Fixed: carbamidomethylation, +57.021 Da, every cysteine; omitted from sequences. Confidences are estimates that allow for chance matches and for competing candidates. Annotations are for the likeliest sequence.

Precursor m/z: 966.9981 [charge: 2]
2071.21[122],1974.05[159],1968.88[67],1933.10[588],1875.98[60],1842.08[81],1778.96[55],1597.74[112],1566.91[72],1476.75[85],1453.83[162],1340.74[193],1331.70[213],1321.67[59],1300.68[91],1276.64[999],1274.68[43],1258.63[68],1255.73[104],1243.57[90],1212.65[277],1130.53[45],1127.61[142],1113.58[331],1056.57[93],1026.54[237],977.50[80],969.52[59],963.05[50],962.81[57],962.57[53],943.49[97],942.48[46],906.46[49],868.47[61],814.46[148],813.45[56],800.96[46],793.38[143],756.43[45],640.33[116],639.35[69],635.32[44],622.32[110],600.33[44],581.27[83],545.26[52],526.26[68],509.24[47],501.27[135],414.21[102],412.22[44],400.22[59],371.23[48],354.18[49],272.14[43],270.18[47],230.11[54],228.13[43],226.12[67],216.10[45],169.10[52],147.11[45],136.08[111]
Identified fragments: 147.11 y1+; 216.10 int(GAS); 228.13 b2+; 230.11 int(TGA); 526.26 b6-H2O+; 635.32 y5+; 639.35 b7-H2O+; 640.33 b7-NH3+; 793.38 y7+; 906.46 y8+; 977.50 y9+; 1258.63 y12-H2O+; 1276.64 y12+; 1476.75 y14+
Sequence: LNTGASIPAMALGTWQSSK 0.90
Molecular formula: C84H137N23O27S | Calculated monoisotopic mass: 1931.9775 Da | Share of listed intensity explained: 27% | Bonds covered: 8 of 18 | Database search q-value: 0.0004 | Neutral mass: 1931.982 Da | Order not fixed by the main ion series: L1-N2, T3-A5, S6-I7, P8-M10, G13-T14, W15-S18

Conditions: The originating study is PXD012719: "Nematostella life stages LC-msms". This sample is of Nematostella vectensis origin. Digestion protease: trypsin. Instrument used: Q Exactive. These are deconvoluted peaks, so an ion of higher charge, the precursor included, can appear at its 1+ m/z.